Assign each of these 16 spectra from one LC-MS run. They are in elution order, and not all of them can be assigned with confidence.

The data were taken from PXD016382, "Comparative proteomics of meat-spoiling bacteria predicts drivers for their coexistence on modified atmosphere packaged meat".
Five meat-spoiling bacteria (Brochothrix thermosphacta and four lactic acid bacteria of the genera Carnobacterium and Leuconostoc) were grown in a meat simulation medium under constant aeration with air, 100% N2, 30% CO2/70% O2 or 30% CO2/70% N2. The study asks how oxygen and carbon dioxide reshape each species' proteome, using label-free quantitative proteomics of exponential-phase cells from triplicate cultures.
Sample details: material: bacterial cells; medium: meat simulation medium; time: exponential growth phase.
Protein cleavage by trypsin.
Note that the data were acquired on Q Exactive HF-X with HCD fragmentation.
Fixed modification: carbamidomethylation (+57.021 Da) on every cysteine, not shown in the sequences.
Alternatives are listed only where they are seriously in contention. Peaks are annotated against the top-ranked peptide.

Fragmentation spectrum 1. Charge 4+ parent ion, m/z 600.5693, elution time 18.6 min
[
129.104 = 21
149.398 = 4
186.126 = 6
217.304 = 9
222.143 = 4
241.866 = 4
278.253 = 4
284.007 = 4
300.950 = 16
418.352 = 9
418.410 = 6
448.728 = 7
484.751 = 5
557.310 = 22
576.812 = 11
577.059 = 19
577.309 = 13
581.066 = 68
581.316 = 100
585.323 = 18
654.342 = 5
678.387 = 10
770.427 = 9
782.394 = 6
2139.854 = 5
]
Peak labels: no ion series assigned
Interpretation: unidentified

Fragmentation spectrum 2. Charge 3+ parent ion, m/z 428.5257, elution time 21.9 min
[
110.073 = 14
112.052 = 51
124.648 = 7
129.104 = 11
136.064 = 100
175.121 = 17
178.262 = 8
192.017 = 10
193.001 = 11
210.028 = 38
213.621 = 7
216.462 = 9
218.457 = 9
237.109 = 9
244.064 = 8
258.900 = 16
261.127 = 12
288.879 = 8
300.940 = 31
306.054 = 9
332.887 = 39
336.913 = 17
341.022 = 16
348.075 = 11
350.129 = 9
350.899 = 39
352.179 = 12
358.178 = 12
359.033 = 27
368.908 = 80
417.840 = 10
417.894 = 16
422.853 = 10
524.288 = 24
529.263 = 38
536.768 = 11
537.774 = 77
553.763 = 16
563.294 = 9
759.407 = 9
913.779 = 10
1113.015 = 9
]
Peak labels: no ion series assigned
Interpretation: none found

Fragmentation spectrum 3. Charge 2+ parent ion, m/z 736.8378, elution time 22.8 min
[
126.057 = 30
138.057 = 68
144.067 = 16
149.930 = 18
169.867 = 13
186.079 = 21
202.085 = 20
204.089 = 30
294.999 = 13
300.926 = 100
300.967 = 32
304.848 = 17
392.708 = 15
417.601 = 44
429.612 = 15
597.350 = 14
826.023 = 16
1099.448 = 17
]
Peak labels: no ion series assigned
Interpretation: none found

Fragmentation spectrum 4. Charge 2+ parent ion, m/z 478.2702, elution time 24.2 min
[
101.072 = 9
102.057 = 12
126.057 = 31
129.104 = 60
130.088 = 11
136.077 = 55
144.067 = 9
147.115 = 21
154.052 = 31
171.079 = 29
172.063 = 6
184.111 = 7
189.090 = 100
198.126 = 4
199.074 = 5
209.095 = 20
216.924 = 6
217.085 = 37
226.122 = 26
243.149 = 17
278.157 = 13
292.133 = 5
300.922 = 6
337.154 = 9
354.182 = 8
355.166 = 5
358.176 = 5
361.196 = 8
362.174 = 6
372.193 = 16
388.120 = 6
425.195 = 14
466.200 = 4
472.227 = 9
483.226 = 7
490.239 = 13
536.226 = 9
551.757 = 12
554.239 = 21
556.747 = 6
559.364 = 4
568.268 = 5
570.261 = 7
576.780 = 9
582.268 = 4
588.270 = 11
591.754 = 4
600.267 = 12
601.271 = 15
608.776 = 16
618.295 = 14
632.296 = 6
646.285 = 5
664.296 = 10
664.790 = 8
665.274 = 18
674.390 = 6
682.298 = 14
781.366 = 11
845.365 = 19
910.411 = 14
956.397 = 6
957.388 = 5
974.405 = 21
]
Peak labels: 147.115 is y1+ +K; 559.364 is y5+; 674.390 is y6+ +D; 130.088 is y1-NH3+; 664.296 is b7-NH3+; 101.072 is imm(Q)
Interpretation: (-17.03)-QAVDQGVKK [uncertain, 45%]

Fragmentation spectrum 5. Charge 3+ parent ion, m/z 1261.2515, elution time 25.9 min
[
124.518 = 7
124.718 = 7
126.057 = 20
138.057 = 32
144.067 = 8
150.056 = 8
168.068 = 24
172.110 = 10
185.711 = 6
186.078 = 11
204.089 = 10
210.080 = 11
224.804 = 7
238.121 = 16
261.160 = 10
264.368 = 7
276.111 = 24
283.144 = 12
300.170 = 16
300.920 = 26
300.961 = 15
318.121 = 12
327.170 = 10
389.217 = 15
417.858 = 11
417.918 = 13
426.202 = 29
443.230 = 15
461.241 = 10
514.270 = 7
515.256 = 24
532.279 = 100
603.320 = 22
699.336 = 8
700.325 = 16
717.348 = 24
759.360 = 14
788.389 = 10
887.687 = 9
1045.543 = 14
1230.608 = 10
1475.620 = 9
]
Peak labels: no ion series assigned
Interpretation: not identified

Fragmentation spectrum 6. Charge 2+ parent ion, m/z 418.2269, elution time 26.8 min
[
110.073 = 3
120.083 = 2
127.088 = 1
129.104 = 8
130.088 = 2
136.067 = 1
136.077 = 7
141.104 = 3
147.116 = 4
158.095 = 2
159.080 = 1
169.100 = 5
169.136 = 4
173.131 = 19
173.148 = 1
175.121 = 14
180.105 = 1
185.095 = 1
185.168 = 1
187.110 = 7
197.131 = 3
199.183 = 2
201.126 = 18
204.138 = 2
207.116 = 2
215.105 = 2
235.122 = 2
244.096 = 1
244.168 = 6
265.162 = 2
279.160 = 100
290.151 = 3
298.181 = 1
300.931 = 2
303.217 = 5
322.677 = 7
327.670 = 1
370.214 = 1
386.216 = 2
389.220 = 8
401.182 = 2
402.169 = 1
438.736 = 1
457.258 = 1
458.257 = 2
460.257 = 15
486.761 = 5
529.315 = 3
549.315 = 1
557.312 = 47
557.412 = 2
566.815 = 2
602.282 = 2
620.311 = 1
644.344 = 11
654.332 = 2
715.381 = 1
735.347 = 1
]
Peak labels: no ion series assigned
Interpretation: not identified

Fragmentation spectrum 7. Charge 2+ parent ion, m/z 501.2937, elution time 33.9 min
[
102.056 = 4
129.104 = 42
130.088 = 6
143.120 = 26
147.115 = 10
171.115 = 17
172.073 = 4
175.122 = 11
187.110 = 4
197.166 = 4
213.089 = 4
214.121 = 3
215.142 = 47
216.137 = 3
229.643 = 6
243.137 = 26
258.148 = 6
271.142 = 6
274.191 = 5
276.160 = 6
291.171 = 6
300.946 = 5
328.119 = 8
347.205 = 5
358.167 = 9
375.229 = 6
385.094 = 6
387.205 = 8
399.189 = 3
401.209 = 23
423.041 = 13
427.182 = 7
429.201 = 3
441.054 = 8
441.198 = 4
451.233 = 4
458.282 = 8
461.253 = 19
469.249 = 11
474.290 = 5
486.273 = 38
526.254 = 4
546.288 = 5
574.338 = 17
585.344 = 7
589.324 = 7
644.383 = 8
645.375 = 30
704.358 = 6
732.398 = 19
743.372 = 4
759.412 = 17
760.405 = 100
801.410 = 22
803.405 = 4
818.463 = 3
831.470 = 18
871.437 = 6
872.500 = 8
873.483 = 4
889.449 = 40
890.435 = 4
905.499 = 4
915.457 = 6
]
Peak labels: 147.115 is y1+ +K; 732.398 is y7+; 831.470 is y8+ +V; 171.115 is b2+ +AV; 129.104 is y1-H2O+; 130.088 is y1-NH3+; 143.120 is a2+; 102.056 is imm(E)
Interpretation: AVVSVENGVK [probable, 85%]
Precursor error: +17.5 ppm | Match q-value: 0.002
Probably mixed in: IEDALNATR, 2+, precursor 501.77. Ions: 175.122 is y1+; 243.137 is b2+; 358.167 is b3+; 461.253 is y4+; 574.338 is y5+; 645.375 is y6+; 760.405 is y7+; 889.449 is y8+

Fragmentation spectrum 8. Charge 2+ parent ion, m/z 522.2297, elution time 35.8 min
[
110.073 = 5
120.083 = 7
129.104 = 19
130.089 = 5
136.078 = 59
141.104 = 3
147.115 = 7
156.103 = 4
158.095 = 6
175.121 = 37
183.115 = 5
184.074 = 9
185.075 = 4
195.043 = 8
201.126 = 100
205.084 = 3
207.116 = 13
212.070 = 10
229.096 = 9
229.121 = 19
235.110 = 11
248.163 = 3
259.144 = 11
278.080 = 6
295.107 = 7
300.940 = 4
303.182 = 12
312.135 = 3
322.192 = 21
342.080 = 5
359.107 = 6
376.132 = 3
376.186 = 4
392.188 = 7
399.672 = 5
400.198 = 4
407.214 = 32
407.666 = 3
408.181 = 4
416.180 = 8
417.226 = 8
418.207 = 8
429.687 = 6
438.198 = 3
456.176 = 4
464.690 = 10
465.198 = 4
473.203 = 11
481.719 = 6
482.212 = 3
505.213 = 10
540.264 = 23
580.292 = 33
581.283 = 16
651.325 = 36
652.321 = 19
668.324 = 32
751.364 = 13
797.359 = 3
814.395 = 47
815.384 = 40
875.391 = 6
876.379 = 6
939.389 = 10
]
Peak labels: no ion series assigned
Interpretation: no confident match

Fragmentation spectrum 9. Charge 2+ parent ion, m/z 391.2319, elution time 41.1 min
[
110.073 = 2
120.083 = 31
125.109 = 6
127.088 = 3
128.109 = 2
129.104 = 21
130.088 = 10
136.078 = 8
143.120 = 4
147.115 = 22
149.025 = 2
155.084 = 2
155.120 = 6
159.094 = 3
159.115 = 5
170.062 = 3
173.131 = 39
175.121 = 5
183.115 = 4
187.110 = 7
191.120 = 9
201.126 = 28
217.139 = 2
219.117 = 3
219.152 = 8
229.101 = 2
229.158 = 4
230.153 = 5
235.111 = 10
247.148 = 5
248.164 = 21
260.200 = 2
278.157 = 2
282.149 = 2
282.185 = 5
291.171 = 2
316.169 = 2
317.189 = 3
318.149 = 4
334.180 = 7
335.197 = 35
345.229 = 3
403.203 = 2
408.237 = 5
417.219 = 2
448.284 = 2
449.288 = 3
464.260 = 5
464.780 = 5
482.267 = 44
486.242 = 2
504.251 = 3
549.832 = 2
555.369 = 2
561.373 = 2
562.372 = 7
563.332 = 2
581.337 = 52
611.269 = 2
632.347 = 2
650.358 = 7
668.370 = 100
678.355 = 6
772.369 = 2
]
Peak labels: 147.115 is y1+ +K; 248.164 is y2+ +T; 335.197 is y3+ +S; 482.267 is y4+ +F; 581.337 is y5+ +V; 291.171 is y5++; 668.370 is y6+ +S; 201.126 is b2+ +LS; 129.104 is y1-H2O+; 130.088 is y1-NH3+; 230.153 is y2-H2O+; 317.189 is y3-H2O+; 464.260 is y4-H2O+; 563.332 is y5-H2O+; 650.358 is y6-H2O+; 183.115 is b2-H2O+; 282.185 is b3-H2O+; 173.131 is a2+; 159.115 is SV-CO internal; 187.110 is SV internal; 219.152 is VF-CO internal; 235.111 is FS internal; 247.148 is VF internal; 316.169 is SVF-H2O internal; 334.180 is SVF internal; 120.083 is imm(F)
Interpretation: LSVFSTK [secure, 98%]
Precursor error: +14.2 ppm | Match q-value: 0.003

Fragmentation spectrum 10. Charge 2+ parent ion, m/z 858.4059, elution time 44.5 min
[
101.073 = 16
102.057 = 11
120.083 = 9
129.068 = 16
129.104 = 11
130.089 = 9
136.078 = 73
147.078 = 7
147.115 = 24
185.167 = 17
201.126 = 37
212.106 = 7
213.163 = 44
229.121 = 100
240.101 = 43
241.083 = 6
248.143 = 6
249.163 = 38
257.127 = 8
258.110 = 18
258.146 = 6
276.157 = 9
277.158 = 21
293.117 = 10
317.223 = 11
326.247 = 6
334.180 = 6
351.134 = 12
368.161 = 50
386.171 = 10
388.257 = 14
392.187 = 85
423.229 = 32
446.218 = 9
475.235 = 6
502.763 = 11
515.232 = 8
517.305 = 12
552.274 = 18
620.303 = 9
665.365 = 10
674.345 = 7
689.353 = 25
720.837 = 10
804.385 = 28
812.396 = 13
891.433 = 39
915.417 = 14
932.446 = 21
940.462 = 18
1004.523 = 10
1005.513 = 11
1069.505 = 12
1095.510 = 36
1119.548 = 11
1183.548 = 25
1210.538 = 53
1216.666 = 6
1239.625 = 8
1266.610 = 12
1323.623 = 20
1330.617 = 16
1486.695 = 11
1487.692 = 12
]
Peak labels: 147.115 is y1+ +K; 276.157 is y2+ +E; 423.229 is y3+ +F; 552.274 is y4+ +E; 665.365 is y5+ +L; 812.396 is y6+ +M(+15.99); 940.462 is y7+ +Q; 1069.505 is y8+ +E; 1183.548 is y9+ +N; 1330.617 is y10+ +F; 258.146 is b2+ +EK; 720.837 is b11++; 129.104 is y1-H2O+; 130.089 is y1-NH3+; 1119.548 is y9-CH4SO+; 1266.610 is y10-CH4SO+; 102.057 is a1+; 101.073 is imm(Q); 120.083 is imm(F)
Interpretation: EKQFNEQM(+15.99)LEFEK [probable, 90%]
Precursor error: +5.8 ppm | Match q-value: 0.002
Probably mixed in: VEYLDYQDGDEAGIK, 2+, precursor 857.89. Ions: 229.121 is b2+; 317.223 is y3+; 392.187 is b3+; 517.305 is y5+; 620.303 is b5+; 689.353 is y7+; 804.385 is y8+; 932.446 is y9+; 1095.510 is y10+; 1210.538 is y11+; 1323.623 is y12+; 1486.695 is y13+

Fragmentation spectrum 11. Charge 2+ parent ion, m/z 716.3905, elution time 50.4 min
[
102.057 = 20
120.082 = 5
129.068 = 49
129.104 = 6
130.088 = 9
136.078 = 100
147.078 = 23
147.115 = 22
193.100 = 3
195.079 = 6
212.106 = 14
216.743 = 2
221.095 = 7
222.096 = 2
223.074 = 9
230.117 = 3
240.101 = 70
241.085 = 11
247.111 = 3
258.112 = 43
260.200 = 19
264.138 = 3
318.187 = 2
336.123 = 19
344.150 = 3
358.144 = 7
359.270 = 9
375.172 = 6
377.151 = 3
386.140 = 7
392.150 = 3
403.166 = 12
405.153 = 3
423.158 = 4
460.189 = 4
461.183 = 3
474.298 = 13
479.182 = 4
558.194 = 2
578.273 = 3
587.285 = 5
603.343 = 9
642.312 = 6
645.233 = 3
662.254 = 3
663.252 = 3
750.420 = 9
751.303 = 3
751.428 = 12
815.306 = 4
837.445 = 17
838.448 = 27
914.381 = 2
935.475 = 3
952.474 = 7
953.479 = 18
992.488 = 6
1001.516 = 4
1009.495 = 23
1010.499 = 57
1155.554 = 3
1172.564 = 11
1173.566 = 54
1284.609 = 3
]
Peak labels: no ion series assigned
Interpretation: not identified

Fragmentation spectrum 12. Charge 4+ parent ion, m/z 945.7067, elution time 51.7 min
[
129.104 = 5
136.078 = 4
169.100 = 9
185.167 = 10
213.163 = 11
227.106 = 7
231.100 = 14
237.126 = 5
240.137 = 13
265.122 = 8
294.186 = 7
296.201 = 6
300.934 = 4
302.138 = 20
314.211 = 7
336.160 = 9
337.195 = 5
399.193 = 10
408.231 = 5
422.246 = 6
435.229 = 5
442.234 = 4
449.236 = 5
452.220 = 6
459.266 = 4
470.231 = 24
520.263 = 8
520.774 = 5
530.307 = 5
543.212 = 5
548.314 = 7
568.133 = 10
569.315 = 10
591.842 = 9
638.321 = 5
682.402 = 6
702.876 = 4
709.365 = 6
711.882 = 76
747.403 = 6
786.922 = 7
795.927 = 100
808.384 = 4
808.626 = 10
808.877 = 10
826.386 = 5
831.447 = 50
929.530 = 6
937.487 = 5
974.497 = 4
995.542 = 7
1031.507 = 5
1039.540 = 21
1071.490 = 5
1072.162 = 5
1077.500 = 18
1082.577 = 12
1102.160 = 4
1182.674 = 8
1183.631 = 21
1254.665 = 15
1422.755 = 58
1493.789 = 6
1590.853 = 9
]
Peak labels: no ion series assigned
Interpretation: none found

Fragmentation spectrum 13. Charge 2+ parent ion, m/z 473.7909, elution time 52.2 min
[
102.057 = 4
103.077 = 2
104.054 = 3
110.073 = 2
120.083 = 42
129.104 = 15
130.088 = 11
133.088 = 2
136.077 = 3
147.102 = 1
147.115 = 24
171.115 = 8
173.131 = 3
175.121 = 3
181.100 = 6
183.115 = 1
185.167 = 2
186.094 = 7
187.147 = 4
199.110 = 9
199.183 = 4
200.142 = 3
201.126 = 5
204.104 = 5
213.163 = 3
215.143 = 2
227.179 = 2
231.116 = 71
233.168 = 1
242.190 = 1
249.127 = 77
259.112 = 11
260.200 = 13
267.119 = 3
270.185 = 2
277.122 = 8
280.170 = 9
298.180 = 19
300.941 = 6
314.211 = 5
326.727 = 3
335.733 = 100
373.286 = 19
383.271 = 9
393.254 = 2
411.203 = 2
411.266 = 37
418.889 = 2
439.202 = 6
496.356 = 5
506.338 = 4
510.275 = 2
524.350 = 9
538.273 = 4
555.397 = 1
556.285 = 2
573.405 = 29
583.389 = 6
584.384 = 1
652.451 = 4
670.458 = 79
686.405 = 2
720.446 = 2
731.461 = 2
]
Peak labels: 147.115 is y1+ +K; 260.200 is y2+ +I; 373.286 is y3+ +L; 573.405 is y5+ +TV; 670.458 is y6+ +P; 335.733 is y6++; 277.122 is b2+ +EF; 129.104 is y1-H2O+; 130.088 is y1-NH3+; 242.190 is y2-H2O+; 555.397 is y5-H2O+; 652.451 is y6-H2O+; 326.727 is y6-H2O++; 259.112 is b2-H2O+; 556.285 is b5-H2O+; 102.057 is a1+; 249.127 is a2+; 171.115 is PT-CO internal; 173.131 is TV-CO internal; 181.100 is PT-H2O internal; 183.115 is TV-H2O internal; 185.167 is VL-CO internal; 199.110 is PT internal; 199.183 is LI-CO internal; 201.126 is TV internal; 213.163 is VL internal; 227.179 is LI internal; 280.170 is PTV-H2O internal; 298.180 is PTV internal; 314.211 is TVL internal; 411.266 is PTVL internal; 524.350 is PTVLI internal; 120.083 is imm(F)
Interpretation: EFPTVLIK [probable, 85%]
Precursor error: +14.5 ppm | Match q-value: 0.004

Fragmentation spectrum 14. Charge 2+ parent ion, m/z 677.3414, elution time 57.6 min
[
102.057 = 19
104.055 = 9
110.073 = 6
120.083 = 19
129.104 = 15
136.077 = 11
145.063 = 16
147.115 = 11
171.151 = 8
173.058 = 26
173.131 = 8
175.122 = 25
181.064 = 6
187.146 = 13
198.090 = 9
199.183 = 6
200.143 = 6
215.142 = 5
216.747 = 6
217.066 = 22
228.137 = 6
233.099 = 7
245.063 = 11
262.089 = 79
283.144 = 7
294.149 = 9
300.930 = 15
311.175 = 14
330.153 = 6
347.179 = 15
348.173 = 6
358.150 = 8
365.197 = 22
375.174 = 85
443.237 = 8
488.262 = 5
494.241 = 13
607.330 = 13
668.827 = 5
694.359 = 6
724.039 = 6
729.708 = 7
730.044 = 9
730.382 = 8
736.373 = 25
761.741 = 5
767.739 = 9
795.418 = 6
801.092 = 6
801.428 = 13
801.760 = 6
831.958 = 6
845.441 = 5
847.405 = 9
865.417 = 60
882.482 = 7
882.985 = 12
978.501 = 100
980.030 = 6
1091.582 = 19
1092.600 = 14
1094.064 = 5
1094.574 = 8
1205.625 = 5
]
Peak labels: no ion series assigned
Interpretation: no confident match

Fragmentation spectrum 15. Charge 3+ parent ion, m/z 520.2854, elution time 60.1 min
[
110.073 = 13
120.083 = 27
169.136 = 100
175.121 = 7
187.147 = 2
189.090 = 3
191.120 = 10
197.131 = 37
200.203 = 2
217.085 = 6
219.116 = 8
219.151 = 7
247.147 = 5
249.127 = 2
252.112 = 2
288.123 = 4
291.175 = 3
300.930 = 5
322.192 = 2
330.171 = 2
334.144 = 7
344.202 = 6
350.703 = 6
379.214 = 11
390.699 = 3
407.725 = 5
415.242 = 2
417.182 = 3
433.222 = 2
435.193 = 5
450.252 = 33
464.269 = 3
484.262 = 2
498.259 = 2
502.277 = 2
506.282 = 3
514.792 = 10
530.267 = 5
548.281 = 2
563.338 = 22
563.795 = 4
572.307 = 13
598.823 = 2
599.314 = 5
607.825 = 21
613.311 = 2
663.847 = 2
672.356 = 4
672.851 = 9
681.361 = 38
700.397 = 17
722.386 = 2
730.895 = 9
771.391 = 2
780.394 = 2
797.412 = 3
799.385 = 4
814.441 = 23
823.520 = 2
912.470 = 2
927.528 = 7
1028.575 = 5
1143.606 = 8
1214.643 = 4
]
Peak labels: no ion series assigned
Interpretation: unassigned

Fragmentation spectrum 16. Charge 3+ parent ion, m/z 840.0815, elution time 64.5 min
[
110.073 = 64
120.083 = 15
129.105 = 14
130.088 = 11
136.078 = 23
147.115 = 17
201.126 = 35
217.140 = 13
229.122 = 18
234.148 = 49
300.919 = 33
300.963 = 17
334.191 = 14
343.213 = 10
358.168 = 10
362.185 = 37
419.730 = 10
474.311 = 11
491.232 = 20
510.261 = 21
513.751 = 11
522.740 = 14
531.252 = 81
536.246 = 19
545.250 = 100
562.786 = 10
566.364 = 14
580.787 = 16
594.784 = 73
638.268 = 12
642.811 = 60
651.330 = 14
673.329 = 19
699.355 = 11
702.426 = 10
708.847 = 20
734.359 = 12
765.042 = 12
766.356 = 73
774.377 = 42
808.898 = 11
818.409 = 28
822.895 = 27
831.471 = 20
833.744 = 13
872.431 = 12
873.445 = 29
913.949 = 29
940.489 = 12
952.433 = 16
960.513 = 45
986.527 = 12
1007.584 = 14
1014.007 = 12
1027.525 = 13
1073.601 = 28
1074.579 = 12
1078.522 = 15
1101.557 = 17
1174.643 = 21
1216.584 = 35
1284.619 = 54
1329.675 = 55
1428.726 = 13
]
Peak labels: no ion series assigned
Interpretation: unassigned